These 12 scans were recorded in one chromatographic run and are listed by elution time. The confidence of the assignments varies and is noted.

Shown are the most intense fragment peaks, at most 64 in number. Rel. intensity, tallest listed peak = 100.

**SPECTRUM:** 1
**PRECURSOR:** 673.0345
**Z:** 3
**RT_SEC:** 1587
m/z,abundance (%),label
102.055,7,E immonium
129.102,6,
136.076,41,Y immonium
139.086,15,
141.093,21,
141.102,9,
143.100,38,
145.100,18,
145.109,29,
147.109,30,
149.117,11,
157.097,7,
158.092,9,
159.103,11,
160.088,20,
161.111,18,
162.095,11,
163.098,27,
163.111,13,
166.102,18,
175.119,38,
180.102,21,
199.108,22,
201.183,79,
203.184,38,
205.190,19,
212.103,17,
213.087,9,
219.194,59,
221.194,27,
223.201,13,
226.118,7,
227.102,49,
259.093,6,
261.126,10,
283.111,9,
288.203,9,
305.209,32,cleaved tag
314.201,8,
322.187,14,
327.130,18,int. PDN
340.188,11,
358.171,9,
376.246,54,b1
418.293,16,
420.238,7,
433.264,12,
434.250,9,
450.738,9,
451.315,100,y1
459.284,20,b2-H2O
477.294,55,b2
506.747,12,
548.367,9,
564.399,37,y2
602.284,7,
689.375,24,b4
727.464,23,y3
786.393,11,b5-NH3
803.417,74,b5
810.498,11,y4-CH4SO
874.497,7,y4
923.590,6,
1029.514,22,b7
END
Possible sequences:
1. [iTRAQ8plex]-ATPDNPELM[Oxidation]YLK[iTRAQ8plex] as its M+1 isotope: 0.99

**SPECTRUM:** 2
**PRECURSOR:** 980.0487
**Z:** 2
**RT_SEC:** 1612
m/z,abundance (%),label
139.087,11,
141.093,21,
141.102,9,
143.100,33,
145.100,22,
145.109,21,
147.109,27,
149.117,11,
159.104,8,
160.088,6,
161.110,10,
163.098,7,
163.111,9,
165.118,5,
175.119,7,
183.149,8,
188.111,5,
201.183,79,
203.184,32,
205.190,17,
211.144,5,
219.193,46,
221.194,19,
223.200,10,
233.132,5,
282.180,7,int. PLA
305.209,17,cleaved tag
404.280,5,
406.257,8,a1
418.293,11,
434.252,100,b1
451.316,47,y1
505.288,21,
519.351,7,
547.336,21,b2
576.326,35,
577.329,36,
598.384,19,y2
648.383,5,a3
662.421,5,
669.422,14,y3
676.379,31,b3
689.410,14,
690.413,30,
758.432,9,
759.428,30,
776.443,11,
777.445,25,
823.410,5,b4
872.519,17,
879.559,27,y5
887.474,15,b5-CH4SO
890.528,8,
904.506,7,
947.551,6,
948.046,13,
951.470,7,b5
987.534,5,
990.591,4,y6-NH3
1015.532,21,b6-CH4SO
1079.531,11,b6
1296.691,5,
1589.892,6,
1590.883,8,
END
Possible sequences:
1. [iTRAQ8plex]-ELEM[Oxidation]QQPLAFK[iTRAQ8plex] as its M+1 isotope: 0.99

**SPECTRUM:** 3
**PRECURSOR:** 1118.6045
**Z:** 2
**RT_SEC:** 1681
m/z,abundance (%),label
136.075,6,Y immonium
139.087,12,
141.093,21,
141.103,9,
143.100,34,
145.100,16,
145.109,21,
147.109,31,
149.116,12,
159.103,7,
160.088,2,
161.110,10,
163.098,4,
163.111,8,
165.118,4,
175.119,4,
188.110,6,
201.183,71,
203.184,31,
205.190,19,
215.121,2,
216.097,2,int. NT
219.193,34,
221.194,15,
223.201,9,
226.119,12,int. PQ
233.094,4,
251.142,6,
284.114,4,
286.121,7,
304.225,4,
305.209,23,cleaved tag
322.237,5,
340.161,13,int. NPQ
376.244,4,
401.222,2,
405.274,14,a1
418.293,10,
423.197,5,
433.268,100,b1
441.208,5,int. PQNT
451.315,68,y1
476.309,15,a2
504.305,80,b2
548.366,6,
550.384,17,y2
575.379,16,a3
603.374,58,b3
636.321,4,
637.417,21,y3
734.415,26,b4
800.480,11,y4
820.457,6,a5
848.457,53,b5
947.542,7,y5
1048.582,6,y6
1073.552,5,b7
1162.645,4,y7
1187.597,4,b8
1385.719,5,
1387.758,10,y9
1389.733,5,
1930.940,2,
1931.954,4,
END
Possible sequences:
1. [iTRAQ8plex]-QAVMNPQNTFYSVK[iTRAQ8plex] as its M+1 isotope: 0.99

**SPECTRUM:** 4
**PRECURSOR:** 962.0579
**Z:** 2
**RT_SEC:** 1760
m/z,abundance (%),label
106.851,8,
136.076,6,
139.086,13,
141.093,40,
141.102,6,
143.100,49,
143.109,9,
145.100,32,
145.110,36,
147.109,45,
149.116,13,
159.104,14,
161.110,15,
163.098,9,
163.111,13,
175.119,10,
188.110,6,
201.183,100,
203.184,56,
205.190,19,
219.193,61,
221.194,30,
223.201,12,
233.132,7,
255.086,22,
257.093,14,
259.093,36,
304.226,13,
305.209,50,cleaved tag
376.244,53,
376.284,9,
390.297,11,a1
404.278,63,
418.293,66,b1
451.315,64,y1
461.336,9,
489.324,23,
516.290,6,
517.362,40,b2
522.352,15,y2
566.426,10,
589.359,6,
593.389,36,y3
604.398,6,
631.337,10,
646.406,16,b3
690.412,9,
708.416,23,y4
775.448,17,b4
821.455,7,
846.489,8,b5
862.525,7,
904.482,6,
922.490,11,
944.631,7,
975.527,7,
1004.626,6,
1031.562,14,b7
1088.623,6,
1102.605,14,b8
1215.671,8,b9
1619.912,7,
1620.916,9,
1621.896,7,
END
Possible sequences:
1. [iTRAQ8plex]-LVEEANAAIN[Deamidated]AAK[iTRAQ8plex]: 0.75
2. [iTRAQ8plex]-LVEEANAAINAAK[iTRAQ8plex] as its M+1 isotope: 0.25

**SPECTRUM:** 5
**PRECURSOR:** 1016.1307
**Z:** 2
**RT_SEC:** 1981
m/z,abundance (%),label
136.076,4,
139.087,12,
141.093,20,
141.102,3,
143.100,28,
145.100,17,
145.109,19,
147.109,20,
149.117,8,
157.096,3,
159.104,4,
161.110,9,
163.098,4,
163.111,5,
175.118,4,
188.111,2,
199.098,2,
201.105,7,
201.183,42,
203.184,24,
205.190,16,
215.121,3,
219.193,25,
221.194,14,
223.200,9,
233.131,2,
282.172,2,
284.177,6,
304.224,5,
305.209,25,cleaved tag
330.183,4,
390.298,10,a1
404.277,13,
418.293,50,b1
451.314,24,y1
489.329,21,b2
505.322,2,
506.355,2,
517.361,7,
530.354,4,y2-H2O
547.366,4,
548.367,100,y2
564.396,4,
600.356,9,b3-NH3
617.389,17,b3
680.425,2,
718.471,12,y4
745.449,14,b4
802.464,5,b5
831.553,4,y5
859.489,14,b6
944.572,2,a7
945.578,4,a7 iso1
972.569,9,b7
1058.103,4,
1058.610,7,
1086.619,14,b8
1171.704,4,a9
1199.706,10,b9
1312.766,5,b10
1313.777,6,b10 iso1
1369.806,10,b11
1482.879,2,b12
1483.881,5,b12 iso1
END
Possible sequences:
1. [iTRAQ8plex]-IAQQGGINLIGIPK[iTRAQ8plex] as its M+1 isotope: 0.99

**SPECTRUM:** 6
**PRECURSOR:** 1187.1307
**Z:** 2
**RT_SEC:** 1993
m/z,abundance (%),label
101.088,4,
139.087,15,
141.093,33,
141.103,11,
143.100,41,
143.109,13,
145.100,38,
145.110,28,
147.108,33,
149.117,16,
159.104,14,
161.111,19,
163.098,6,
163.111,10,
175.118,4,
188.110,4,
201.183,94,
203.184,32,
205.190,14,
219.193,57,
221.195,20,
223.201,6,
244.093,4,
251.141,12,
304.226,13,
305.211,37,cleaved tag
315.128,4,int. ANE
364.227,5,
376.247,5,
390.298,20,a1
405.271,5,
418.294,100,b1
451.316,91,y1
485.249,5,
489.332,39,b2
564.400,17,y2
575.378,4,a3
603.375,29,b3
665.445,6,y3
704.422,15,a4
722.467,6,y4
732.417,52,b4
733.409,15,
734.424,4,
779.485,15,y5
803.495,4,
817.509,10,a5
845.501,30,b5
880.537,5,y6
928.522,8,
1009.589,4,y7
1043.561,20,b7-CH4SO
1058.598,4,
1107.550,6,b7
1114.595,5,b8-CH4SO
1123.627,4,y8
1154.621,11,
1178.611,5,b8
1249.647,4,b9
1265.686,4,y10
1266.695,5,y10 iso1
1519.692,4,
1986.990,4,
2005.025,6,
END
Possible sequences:
1. [iTRAQ8plex]-LANEIM[Oxidation]DAANETGGTIK[iTRAQ8plex] as its M+1 isotope: 0.99

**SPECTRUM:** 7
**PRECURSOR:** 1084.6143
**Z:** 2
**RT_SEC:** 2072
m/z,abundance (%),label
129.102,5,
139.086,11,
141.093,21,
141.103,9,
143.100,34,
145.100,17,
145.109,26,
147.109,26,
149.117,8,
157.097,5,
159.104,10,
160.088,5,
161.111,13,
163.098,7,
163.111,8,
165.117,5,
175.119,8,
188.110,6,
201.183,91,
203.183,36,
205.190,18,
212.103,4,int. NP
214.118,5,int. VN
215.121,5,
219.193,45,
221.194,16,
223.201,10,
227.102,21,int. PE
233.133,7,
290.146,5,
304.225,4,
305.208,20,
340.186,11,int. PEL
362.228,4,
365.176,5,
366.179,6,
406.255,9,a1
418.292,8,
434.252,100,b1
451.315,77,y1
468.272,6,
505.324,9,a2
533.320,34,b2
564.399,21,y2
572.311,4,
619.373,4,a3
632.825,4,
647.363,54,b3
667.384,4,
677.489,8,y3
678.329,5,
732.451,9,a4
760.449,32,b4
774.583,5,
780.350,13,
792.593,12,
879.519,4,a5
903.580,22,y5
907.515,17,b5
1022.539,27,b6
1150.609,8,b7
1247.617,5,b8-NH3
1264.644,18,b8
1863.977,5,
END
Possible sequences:
1. [iTRAQ8plex]-EVNLFDQNPELIK[iTRAQ8plex] as its M+1 isotope: 0.99

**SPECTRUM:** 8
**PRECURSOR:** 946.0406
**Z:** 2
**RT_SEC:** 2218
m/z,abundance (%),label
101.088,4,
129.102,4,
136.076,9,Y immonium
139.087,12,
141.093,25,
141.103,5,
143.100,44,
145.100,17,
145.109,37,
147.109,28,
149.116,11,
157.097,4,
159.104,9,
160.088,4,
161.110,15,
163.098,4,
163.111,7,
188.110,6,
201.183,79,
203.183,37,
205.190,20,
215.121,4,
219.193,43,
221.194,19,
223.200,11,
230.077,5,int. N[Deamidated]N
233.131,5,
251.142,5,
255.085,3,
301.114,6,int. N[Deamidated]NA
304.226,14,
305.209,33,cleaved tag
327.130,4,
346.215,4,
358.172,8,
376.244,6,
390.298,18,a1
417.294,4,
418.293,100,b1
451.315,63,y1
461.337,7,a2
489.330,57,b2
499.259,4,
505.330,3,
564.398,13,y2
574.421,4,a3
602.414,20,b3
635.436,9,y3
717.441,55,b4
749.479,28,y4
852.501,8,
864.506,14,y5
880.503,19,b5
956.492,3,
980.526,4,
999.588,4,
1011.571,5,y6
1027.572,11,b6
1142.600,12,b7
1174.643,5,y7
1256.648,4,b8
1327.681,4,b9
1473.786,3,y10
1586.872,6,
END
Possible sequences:
1. [iTRAQ8plex]-LALDYFN[Deamidated]NALK[iTRAQ8plex]: 0.99

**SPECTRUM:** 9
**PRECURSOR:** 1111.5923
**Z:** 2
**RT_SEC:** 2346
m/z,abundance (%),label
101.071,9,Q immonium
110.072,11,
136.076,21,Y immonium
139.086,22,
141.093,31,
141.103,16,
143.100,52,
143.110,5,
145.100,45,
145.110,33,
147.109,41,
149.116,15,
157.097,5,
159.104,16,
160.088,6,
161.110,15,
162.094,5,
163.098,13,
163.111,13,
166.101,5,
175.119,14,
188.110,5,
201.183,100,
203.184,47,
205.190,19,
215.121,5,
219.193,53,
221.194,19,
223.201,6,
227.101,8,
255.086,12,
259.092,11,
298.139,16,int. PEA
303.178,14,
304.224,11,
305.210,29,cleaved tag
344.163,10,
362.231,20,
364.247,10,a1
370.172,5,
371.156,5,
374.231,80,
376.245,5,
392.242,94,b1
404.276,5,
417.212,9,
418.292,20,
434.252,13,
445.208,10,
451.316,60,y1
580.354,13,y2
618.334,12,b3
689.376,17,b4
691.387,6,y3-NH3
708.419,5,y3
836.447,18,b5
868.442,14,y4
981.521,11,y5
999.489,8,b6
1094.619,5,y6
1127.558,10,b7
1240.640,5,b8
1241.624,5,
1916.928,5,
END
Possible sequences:
1. [iTRAQ8plex]-SPEAFYQLLC[Carbamidomethyl]QEK[iTRAQ8plex] as its M+1 isotope: 0.99

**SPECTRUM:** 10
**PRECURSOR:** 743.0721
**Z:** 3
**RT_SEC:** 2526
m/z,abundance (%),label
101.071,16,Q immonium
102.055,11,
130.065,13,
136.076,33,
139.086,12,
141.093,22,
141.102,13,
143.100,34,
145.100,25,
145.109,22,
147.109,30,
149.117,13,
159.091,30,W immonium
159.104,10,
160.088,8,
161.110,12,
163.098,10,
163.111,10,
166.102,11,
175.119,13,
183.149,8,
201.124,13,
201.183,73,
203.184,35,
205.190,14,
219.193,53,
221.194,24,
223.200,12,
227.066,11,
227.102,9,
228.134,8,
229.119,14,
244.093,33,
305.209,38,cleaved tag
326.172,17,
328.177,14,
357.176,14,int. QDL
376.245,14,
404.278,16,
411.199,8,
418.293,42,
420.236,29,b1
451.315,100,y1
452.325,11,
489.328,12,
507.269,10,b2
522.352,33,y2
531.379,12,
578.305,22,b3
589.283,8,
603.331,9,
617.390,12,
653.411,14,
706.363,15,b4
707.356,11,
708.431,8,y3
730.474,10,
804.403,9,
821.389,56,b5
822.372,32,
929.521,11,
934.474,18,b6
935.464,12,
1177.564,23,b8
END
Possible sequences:
1. [iTRAQ8plex]-DSAQDLQDLINWAK[iTRAQ8plex] as its M+2 isotope: 0.95

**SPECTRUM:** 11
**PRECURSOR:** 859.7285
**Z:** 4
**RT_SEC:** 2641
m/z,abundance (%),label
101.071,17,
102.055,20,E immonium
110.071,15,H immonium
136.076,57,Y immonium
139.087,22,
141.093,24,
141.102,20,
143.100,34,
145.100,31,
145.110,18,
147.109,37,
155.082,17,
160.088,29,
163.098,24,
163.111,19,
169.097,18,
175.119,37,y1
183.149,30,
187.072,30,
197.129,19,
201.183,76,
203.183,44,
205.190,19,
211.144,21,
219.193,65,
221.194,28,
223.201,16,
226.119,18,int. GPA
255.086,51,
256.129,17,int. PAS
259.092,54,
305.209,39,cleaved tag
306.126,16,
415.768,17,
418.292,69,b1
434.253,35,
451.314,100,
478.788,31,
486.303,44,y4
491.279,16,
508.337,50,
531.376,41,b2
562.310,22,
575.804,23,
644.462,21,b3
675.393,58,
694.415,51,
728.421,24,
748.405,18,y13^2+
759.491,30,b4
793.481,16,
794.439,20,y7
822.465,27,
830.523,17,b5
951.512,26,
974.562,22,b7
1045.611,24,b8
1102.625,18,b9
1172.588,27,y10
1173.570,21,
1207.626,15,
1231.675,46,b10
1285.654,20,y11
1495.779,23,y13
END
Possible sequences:
1. [iTRAQ8plex]-IIIDASGAGEIIGLGPASPIITNYGNHPITR as its M+1 isotope: 0.90

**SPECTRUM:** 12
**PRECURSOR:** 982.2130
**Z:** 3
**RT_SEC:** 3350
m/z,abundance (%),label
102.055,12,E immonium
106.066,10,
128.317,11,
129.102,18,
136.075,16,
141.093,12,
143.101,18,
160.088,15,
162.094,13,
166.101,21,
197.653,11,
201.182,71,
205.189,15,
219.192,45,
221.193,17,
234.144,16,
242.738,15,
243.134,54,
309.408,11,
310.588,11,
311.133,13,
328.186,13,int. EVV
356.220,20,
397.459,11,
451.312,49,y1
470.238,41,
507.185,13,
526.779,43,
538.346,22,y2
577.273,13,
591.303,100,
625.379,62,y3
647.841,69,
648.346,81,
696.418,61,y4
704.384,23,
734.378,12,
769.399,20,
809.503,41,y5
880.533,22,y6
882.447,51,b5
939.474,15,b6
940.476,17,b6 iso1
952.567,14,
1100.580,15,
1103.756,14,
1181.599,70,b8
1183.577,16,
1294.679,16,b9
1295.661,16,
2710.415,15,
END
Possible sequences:
1. [iTRAQ8plex]-M[Oxidation]ESTLGLEIIEVVEQAAIASSK[iTRAQ8plex] as its M+2 isotope: 0.90

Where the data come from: The biological source of the sample is Microcystis aeruginosa. Experimental condition: strain: FACHB-905; material: cells; medium: BG-11 with varied phosphorus; time: 7 days; mixed conditions: phosphorus 5.4 mg/L (2 replicates), 0.054 mg/L (3 replicates), 0 mg/L (3 replicates); fraction: SCX fraction 5. Proteolysis: trypsin. Instrument: Q Exactive HF, HCD.